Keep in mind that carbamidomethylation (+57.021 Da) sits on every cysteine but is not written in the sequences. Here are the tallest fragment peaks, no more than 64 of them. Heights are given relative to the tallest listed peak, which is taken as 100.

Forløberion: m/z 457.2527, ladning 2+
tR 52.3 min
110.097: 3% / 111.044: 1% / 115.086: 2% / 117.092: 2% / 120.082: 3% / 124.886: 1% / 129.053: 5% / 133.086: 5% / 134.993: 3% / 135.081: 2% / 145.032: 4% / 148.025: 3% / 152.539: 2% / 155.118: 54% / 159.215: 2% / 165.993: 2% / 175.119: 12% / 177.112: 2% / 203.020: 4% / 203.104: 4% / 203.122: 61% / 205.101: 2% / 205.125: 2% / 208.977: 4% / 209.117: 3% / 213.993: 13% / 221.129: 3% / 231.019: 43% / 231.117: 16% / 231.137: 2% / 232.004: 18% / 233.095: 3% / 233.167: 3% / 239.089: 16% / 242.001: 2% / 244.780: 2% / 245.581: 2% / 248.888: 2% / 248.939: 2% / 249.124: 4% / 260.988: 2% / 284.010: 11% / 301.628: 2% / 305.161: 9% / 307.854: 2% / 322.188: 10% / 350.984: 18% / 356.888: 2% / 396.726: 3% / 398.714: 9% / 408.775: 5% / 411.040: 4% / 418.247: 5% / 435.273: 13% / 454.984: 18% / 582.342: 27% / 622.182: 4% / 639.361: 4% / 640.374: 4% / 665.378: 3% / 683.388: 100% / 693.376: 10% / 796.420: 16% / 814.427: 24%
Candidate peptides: {"VMTFLFR": "99%"}
Precursor mass error: +1.9 ppm
Explained intensity: 51%
Source protein: Peroxisomal membrane protein 4 (PXMP4, Q9Y6I8)
Protein positions: 50-56
Taxon: Homo sapiens
Measured neutral mass: 912.491 Da
Order not fixed by the main ion series: none
Peak labels:
imm F 120.08
y1 175.12
a2 203.12
int. MT-CO 205.10
int. TF-CO 221.13
b2 231.12
int. MT 233.10
int. TF 249.12
y2-NH3 305.16
y2 322.19
y6-H2O^2 398.71
y3-NH3 418.25
y3 435.27
y4 582.34
y5-H2O 665.38
y5 683.39
y6-H2O 796.42
y6 814.43

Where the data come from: The material is from Homo sapiens. Fragmentation type: HCD.